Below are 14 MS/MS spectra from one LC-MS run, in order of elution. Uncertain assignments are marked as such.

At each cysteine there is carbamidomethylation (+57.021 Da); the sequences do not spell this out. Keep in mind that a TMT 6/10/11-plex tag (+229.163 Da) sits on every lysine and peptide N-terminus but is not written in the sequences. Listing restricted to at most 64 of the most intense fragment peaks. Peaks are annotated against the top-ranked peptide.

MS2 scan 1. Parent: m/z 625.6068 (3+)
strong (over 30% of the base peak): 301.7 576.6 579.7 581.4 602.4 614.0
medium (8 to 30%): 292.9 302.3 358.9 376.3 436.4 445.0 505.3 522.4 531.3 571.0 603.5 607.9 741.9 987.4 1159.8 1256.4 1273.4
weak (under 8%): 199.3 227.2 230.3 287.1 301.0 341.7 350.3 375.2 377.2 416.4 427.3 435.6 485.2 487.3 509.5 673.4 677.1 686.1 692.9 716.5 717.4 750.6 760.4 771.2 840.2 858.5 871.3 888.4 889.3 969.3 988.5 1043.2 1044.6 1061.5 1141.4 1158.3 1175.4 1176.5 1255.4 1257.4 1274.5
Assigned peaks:
376.3,y1 +K
505.3,y2 +E
602.4,y3 +P
301.7,y3^2+
716.5,y4 +N
358.9,y4^2+
416.4,y5^2+ +D
888.4,y6 +G
445.0,y6^2+
509.5,y7^2+ +E
287.1,b1 +G
771.2,b5
987.4,b7 +SE
579.7,b9^2+ +GD
1273.4,b10 +N
487.3,y2-18
673.4,b5-98
760.4,b6-98
889.3,b7-98
485.2,b7-18^2+
1061.5,b9-98
1141.4,b9-18
531.3,b9-98^2+
1175.4,b10-98
377.2,y1 13C
603.5,y3 13C
717.4,y4 13C
988.5,b7 13C
1176.5,b10-98 13C
1274.5,b10 13C
Putative peptide: GSDS[Phospho]DSEGDNPEK
Conf.: 50%
Alternative assignments: GS[Phospho]DSDSEGDNPEK, 50%
Protein: Vacuolar protein sorting-associated protein 4A (VPS4A, Q9UN37); Observed mass: 1873.799 Da

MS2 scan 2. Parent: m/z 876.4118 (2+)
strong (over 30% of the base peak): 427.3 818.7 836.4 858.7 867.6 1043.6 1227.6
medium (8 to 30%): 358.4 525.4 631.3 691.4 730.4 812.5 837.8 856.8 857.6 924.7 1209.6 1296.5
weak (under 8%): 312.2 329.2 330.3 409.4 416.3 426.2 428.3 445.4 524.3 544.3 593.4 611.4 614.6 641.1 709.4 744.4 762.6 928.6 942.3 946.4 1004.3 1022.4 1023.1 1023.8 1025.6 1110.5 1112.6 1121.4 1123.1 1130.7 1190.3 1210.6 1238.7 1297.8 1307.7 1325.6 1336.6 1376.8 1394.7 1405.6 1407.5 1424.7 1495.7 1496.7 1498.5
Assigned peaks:
329.2,y3 +PGR
416.3,y4 +S
544.3,y5 +Q
631.3,y6 +S
730.4,y7 +V
946.4,y9 +SE
1043.6,y10 +P
1130.7,y11 +S
1227.6,y12 +P
358.4,b1 +Q
525.4,b2 +S[Phospho]
709.4,b4 +PS
1022.4,b7 +PSE
1121.4,b8 +V
1336.6,b10 +SQ
312.2,y3-17
1025.6,y10-18
1112.6,y11-18
1209.6,y12-18
1296.5,y13-98
427.3,b2-98
524.3,b3-98
611.4,b4-98
691.4,b4-18
924.7,b7-98
1110.5,b9-98
1238.7,b10-98
1325.6,b11-98
1405.6,b11-18
867.6,parent-18^2+
428.3,b2-98 13C
Putative peptide: QS[Phospho]PSPSEVSQSPGR
Conf.: 70%
Alternative assignments: QSPS[Phospho]PSEVSQSPGR, 30%
Protein: Peregrin (BRPF1, P55201); Observed mass: 1750.809 Da

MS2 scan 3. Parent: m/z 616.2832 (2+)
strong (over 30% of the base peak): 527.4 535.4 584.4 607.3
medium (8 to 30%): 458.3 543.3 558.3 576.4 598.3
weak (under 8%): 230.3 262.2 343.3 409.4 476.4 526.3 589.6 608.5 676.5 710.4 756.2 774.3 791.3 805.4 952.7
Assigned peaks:
262.2,y2 +SR
774.3,y6
343.3,b1 +L
458.3,b2 +D
676.5,y6-98
756.2,y6-18
791.3,y7-98
527.4,b3-98
805.4,b5-18
Putative peptide: LDS[Phospho]PTM[Oxidation]SR
Conf.: 99%
PTMs: phosphorylation on S3 and oxidation on M6; Bonds covered: 3 of 7; Protein: Sodium/hydrogen exchanger 1 (SLC9A1, P19634); Observed mass: 1230.552 Da

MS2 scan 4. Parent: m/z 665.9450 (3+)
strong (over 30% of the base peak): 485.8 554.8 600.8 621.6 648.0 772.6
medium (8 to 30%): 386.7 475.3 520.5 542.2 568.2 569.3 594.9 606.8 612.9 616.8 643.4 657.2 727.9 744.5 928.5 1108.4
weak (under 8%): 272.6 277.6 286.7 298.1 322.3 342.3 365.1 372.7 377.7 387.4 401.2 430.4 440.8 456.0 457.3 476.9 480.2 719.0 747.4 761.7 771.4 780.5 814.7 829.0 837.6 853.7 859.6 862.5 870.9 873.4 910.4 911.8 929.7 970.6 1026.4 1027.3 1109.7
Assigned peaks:
322.3,y2 +M[Oxidation]R
542.2,y4 +GY
744.5,y6 +DS
873.4,y7 +E
970.6,y8 +P
485.8,y8^2+
612.9,y10^2+ +SS[Phospho]
475.3,b3 +ASS
643.4,b5 +PA
772.6,b6 +E
386.7,b6^2+
859.6,b7 +S
1026.4,b8 +S[Phospho]
727.9,b12^2+
911.8,b15^2+ +GYM[Oxidation]
476.9,y8-18^2+
520.5,y9-98^2+
457.3,b3-18
928.5,b8-98
747.4,b13-18^2+
829.0,b14-18^2+
862.5,b15-98^2+
929.7,b8-98 13C
1027.3,b8 13C
Putative peptide: ASSPAESS[Phospho]PEDSGYM[Oxidation]R
Conf.: 98%
PTMs: phosphorylation on S8 and oxidation on M15; Bonds covered: 10 of 15; Protein: Insulin receptor substrate 2 (IRS2, Q9Y4H2); Observed mass: 1994.813 Da

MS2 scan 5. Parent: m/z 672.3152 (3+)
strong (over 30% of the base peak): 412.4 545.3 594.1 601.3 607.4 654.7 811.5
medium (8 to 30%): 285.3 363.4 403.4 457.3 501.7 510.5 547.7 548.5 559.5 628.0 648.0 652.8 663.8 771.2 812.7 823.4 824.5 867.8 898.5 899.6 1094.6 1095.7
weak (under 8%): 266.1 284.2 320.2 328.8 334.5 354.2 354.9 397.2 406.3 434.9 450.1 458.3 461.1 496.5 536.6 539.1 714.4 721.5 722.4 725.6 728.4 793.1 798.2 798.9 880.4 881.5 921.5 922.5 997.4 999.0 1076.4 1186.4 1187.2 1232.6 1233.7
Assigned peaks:
457.3,y4
714.4,y7 +ASV
811.5,y8 +P
406.3,y8^2+
898.5,y9 +S
450.1,y9^2+
1094.6,y11 +PV
547.7,y11^2+
921.5,b5
559.5,b7^2+ +PV
397.2,y8-18^2+
880.4,y9-18
328.8,b4-98^2+
823.4,b5-98
412.4,b5-98^2+
510.5,b7-98^2+
594.1,b8-18^2+
285.3,b3-98^2+ or y2-18
458.3,y4 13C
812.7,y8 13C
824.5,b5-98 13C
881.5,y9-18 13C
899.6,y9 13C
922.5,b5 13C
Putative peptide: RNS[Phospho]SS[Phospho]PVSPASVPGQR
Conf.: 90%
Alternative assignments: RNSS[Phospho]S[Phospho]PVSPASVPGQR, 5%
PTMs: phosphorylation on S3 and phosphorylation on S5; Bonds covered: 5 of 15; Protein: Probable E3 ubiquitin-protein ligase IRF2BPL (IRF2BPL, Q9H1B7); Observed mass: 2013.924 Da

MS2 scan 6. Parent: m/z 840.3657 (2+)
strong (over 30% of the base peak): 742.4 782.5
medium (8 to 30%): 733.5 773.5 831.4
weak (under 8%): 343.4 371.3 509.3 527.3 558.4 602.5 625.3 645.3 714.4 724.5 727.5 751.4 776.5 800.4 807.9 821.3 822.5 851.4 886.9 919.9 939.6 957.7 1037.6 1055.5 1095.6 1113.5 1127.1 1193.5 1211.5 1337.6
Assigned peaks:
371.3,y3 +PVR
625.3,y5 +SS[Phospho]
558.4,b3 +LSQ
1055.5,b7
527.3,y5-98
509.3,y8-18^2+
714.4,b5-98
957.7,b7-98
1211.5,b9-98
831.4,parent-18^2+
Putative peptide: LSQSS[Phospho]QDSS[Phospho]PVR
Conf.: 70%
Alternative assignments: LSQS[Phospho]SQDSS[Phospho]PVR, 10%; LSQSS[Phospho]QDS[Phospho]SPVR, 10%
Protein: Histone acetyltransferase KAT7 (KAT7, O95251); Observed mass: 1678.717 Da

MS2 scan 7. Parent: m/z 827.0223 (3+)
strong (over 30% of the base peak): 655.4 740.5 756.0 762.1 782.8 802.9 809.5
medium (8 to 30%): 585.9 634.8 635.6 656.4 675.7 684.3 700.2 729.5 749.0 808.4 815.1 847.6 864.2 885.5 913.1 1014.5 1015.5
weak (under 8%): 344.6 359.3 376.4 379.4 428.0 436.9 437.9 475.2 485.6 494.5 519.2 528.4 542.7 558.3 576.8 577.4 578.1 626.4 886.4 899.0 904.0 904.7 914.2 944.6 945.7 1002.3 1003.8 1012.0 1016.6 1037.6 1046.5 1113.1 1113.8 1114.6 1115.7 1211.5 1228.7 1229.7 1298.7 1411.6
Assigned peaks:
558.3,y5
655.4,y6 +P
885.5,y8 +VM
1014.5,y9 +E
1113.8,y10 +V
1228.7,y11 +D
542.7,b7^2+
626.4,b8^2+ +S[Phospho]
913.1,b13^2+
1411.6,y13-98
379.4,b5-98^2+
436.9,b6-98^2+
577.4,b8-98^2+
634.8,b9-98^2+
749.0,b11-98^2+
864.2,b13-98^2+
904.0,b13-18^2+
1012.0,b16-98^2+
847.6,b12^2+ or y15-98^2+
656.4,y6 13C
886.4,y8 13C
1229.7,y11 13C
Putative peptide: RNTSS[Phospho]DNS[Phospho]DVEVMPAQSPR
Conf.: 65%
Alternative assignments: RNTS[Phospho]SDNS[Phospho]DVEVMPAQSPR, 25%; RNT[Phospho]SSDNS[Phospho]DVEVMPAQSPR, 5%
Protein: Chromodomain-helicase-DNA-binding protein 8 (CHD8, Q9HCK8); Observed mass: 2478.045 Da

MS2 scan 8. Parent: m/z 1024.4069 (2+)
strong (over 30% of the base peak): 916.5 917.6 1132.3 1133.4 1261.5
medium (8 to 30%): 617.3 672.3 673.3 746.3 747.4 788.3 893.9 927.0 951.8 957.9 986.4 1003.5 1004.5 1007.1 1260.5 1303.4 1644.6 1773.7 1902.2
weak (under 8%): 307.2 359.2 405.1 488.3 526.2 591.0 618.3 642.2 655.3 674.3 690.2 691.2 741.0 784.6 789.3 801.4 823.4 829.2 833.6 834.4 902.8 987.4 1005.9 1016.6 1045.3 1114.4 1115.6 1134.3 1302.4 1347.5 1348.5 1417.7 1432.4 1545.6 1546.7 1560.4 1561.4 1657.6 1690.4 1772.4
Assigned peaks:
405.1,y3 +EEQ
788.3,y6 +SS[Phospho]E
1045.3,y8 +QE
1132.3,y9 +S
1302.4,y11 +GI
359.2,b1 +E
488.3,b2 +E
617.3,b3 +E
746.3,b4 +E
916.5,b6 +GI
1003.5,b7 +S
1260.5,b9 +QE
1347.5,b10 +S
690.2,y6-98
1114.4,y9-18
1545.6,b12-98
789.3,y6 13C
1133.4,y9 13C
Putative peptide: EEEEGISQESS[Phospho]EEEQ
Conf.: 95%
PTMs: phosphorylation on S11; Bonds covered: 9 of 14; Protein: High mobility group protein HMG-I/HMG-Y (HMGA1, P17096); Observed mass: 2046.799 Da

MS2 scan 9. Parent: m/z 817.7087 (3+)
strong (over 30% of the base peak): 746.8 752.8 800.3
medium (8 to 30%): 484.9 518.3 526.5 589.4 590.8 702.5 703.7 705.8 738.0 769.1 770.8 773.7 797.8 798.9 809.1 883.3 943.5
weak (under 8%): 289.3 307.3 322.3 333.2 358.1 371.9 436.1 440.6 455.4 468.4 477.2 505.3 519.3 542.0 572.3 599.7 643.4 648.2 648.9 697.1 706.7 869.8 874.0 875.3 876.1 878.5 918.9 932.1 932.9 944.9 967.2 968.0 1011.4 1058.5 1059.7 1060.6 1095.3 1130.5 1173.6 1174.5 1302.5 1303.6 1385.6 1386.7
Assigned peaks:
333.2,y3 +SAR
518.3,y5 +GQ
589.4,y6 +A
702.5,y7 +I
943.5,y9 +QL
1058.5,y10 +D
1173.6,y11 +D
1302.5,y12 +E
484.9,b6^2+
932.1,b13^2+
1385.6,y13-98
455.4,b2-98
322.3,b4-98^2+
371.9,b5-98^2+
436.1,b6-98^2+
526.5,b7-98^2+
590.8,b8-98^2+
648.2,b9-98^2+
705.8,b10-98^2+
883.3,b13-98^2+
918.9,b14-98^2+
797.8,y14-17^2+ or y14-18^2+
519.3,y5 13C
1174.5,y11 13C
1303.6,y12 13C
1386.7,y13-98 13C
Putative peptide: S[Phospho]RTSVQT[Phospho]EDDQLIAGQSAR
Conf.: 55%
Alternative assignments: SRTS[Phospho]VQT[Phospho]EDDQLIAGQSAR, 35%; SRT[Phospho]SVQT[Phospho]EDDQLIAGQSAR, 10%
Observed mass: 2450.104 Da

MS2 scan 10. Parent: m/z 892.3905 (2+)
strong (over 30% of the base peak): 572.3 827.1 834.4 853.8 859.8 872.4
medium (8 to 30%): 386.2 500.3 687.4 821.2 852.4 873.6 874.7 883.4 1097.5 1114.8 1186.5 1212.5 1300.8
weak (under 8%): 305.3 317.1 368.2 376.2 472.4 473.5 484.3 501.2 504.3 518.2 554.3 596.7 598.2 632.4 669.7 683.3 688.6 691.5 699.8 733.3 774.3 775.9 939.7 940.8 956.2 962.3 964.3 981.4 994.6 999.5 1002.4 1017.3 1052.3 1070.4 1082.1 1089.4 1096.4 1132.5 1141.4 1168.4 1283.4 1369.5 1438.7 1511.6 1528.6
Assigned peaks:
572.3,y4
687.4,y5 +D
1002.4,y8 +ISD
1089.4,y9 +S
1186.5,y10 +P
484.3,b2 +SS[Phospho]
598.2,b3 +N
1097.5,b8
1212.5,b9 +D
872.4,y7-17
1369.5,y12-98
386.2,b2-98
500.3,b3-98
999.5,b8-98
1114.8,b9-98
883.4,parent-18^2+
501.2,b3-98 13C
688.6,y5 13C
Putative peptide: SS[Phospho]NPSISDDSYFR
Conf.: 95%
PTMs: phosphorylation on S2; Bonds covered: 6 of 12; Protein: SURP and G-patch domain-containing protein 2 (SUGP2, Q8IX01); Observed mass: 1782.766 Da

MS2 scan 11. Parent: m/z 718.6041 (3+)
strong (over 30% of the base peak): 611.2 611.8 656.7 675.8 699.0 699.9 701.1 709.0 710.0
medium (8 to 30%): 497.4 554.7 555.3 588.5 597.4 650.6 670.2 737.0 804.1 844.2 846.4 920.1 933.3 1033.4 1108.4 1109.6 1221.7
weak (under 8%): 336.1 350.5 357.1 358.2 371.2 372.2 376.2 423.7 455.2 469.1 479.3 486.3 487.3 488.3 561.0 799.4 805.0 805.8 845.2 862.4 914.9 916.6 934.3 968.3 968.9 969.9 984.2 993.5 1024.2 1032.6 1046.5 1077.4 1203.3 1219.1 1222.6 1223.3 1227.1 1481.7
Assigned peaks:
804.1,y7
933.3,y8 +E
1046.5,y9 +I
372.2,b2 +AA
487.3,b3 +D
588.5,b4 +T
846.4,b6 +EE
993.5,b7 +M[Oxidation]
497.4,b7^2+
1108.4,b8 +D
554.7,b8^2+
1221.7,b9 +I
611.2,b9^2+
675.8,b10^2+ +E
1481.7,b11 +M
968.3,b15^2+
984.2,b16-98^2+
805.0,y7 13C
934.3,y8 13C
1222.6,b9 13C
Putative peptide: AADTEEM[Oxidation]DIEMDS[Phospho]GDEA
Conf.: 90%
PTMs: oxidation on M7 and phosphorylation on S13; Bonds covered: 10 of 16; Protein: Methyl-CpG-binding domain protein 2 (MBD2, Q9UBB5); Observed mass: 2152.790 Da

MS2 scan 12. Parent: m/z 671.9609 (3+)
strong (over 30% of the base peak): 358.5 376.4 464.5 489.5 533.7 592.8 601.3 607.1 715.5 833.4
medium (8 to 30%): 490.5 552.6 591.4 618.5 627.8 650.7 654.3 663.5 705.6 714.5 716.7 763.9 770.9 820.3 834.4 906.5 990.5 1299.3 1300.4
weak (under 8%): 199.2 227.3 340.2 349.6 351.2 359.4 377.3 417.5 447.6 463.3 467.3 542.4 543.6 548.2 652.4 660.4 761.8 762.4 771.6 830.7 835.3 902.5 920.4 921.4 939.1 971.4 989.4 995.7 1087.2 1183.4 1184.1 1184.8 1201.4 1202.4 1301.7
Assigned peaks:
376.4,y1 +K
489.5,y2 +L
618.5,y3 +E
715.5,y4 +P
464.5,y6^2+ +PD
591.4,y8^2+ +SS[Phospho]
833.4,b4
920.4,b5 +S
592.8,b7^2+ +S[Phospho]P
1299.3,b8 +D
820.3,b11^2+ +PEL
542.4,y8-98^2+
607.1,y9-98^2+
989.4,b6-98
601.3,b8-98^2+
714.5,b10-98^2+
770.9,b11-98^2+
358.5,y4^2+ or y1-18
377.3,y1 13C
490.5,y2 13C
834.4,b4 13C
921.4,b5 13C
1300.4,b8 13C
Putative peptide: S[Phospho]CFESS[Phospho]PDPELK
Conf.: 95%
PTMs: phosphorylation on S1 and phosphorylation on S6; Bonds covered: 8 of 11; Protein: Serine/arginine repetitive matrix protein 2 (SRRM2, Q9UQ35); Observed mass: 2012.861 Da

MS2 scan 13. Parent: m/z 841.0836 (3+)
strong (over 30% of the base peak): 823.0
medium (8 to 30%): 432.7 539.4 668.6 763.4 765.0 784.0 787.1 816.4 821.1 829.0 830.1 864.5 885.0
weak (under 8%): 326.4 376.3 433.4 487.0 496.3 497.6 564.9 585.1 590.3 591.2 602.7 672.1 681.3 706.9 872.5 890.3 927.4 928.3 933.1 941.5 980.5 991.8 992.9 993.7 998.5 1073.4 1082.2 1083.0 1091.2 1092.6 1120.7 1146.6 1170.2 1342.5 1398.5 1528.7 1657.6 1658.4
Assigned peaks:
376.3,y1 +K
539.4,y2 +Y
668.6,y3 +E
864.5,y5 +PV
432.7,y5^2+
590.3,y8^2+ +GEE
872.5,b6
1342.5,b10
672.1,b10^2+
1528.7,b12 +GE
765.0,b12^2+
1657.6,b13 +E
927.4,b15^2+ +PV
1073.4,b17^2+ +EY
816.4,y12-18^2+
941.5,b7-98
829.0,b14-98^2+
1658.4,b13 13C
Putative peptide: LLESSLS[Phospho]SSEGEEPVEYK
Conf.: 35%
Alternative assignments: LLESSLSS[Phospho]SEGEEPVEYK, 30%; LLESSLSSS[Phospho]EGEEPVEYK, 15%; LLESS[Phospho]LSSSEGEEPVEYK, 5%
Protein: Integrin alpha-5 (ITGA5, P08648); Observed mass: 2520.229 Da

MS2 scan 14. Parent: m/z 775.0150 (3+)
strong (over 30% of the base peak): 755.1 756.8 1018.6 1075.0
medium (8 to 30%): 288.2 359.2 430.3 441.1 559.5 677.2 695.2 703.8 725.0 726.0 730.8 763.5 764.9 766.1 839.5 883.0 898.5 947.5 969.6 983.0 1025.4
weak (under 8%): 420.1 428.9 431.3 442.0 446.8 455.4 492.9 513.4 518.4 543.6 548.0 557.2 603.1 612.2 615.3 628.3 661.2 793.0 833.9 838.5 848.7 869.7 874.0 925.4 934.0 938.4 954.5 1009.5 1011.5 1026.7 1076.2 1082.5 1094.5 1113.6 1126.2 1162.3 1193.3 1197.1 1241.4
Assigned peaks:
288.2,y2 +IR
359.2,y3 +A
430.3,y4 +A
1082.5,y9
954.5,b6
1025.4,b7 +A
1241.4,b9 +SE
883.0,b13^2+
947.5,b14^2+ +E
983.0,b15^2+ +A
1018.6,b16^2+ +A
1075.0,b17^2+ +I
492.9,y9-98^2+
1113.6,y10-98
557.2,y10-98^2+
628.3,b4-98
1094.5,b8-18
612.2,b9-18^2+
833.9,b13-98^2+
874.0,b13-18^2+
898.5,b14-98^2+
938.4,b14-18^2+
934.0,b15-98^2+
969.6,b16-98^2+
1009.5,b16-18^2+
431.3,y4 13C
Putative peptide: SES[Phospho]LIDASEDS[Phospho]QLEAAIR
Conf.: 35%
Alternative assignments: SES[Phospho]LIDAS[Phospho]EDSQLEAAIR, 25%; S[Phospho]ESLIDAS[Phospho]EDSQLEAAIR, 20%; S[Phospho]ESLIDASEDS[Phospho]QLEAAIR, 20%
Protein: UBX domain-containing protein 7 (UBXN7, O94888); Observed mass: 2322.023 Da

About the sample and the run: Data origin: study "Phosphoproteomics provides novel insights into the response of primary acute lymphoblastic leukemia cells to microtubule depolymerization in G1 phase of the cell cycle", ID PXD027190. The sample under study is from Homo sapiens. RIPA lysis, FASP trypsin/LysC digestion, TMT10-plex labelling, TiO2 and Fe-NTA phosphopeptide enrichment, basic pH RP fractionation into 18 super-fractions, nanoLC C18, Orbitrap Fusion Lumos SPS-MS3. The digesting enzyme was trypsin. Data were collected on Orbitrap Fusion Lumos. Fragments were measured at unit resolution, so match them within 0.5 m/z.